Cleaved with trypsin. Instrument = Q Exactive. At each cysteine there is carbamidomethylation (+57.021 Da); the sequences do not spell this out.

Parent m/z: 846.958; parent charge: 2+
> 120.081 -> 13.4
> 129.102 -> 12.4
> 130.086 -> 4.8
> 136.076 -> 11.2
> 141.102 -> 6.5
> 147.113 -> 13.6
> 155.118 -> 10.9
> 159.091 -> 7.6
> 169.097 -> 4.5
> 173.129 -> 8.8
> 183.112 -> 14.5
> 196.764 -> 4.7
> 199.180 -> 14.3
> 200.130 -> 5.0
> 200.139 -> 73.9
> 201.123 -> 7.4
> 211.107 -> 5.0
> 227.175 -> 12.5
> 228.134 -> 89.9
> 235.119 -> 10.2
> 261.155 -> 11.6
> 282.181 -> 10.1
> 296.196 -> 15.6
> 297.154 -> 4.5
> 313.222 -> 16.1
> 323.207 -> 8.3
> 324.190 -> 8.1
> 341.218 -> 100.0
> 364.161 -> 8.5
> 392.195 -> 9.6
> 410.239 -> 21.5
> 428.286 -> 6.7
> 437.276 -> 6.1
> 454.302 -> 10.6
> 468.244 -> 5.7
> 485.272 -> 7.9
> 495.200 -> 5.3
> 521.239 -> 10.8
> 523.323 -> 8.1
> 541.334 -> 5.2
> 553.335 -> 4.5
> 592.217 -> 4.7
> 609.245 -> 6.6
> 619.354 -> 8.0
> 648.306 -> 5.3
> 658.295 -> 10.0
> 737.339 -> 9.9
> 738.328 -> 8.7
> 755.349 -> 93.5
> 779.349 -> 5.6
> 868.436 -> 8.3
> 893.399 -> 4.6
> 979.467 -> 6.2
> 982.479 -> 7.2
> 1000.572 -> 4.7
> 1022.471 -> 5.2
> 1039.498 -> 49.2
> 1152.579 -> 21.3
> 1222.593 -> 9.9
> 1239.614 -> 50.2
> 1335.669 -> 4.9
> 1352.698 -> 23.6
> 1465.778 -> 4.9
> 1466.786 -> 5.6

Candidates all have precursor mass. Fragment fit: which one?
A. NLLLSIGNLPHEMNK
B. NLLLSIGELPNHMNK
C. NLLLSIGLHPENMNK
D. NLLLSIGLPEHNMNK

A, that is, NLLLSIGNLPHEMNK.

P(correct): 99%
Annotated peaks: 147.11 is y1, 261.16 is y2, 392.20 is y3, 521.24 is y4, 658.30 is y5, 755.35 is y6, 868.44 is y7, 982.48 is y8, 1039.50 is y9, 1152.58 is y10, 1239.61 is y11, 1352.70 is y12, 1465.78 is y13, 228.13 is b2, 341.22 is b3, 454.30 is b4, 541.33 is b5, 129.10 is y1-H2O, 130.09 is y1-NH3, 737.34 is y6-H2O, 738.33 is y6-NH3, 1022.47 is y9-NH3, 1222.59 is y11-NH3, 1335.67 is y12-NH3, 211.11 is b2-NH3, 323.21 is b3-H2O, 324.19 is b3-NH3, 437.28 is b4-NH3, 523.32 is b5-H2O, 200.14 is a2, 313.22 is a3, 173.13 is internal-LS-CO, 183.11 is internal-LS-H2O, 199.18 is internal-LL-CO, 201.12 is internal-LS, 227.18 is internal-LL, 235.12 is internal-PH, 364.16 is internal-PHE, 495.20 is internal-PHEM, 609.25 is internal-PHEMN, 1466.79 is y13 iso1